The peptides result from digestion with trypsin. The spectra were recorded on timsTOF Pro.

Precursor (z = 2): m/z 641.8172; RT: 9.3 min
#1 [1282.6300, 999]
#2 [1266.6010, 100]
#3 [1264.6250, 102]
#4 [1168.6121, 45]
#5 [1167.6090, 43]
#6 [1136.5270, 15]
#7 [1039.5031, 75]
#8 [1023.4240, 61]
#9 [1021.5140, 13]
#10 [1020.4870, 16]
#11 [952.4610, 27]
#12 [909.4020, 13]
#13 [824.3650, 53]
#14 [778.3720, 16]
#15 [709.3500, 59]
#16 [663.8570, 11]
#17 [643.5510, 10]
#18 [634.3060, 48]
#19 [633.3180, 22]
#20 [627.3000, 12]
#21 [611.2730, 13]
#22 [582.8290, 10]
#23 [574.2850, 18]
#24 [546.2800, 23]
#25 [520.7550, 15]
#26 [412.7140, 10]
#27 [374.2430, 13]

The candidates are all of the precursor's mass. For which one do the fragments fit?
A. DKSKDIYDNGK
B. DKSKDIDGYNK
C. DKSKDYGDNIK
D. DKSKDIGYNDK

Answer C: DKSKDYGDNIK.

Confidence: confident
Assignments:
374.2430	y3
546.2800	y5
709.3500	y6
824.3650	y7
952.4610	y8
1039.5031	y9
1167.6090	y10
574.2850	b5
909.4020	b8
1023.4240	b9
1136.5270	b10
1021.5140	y9-18
1282.6300	parent
1168.6121	y10 13C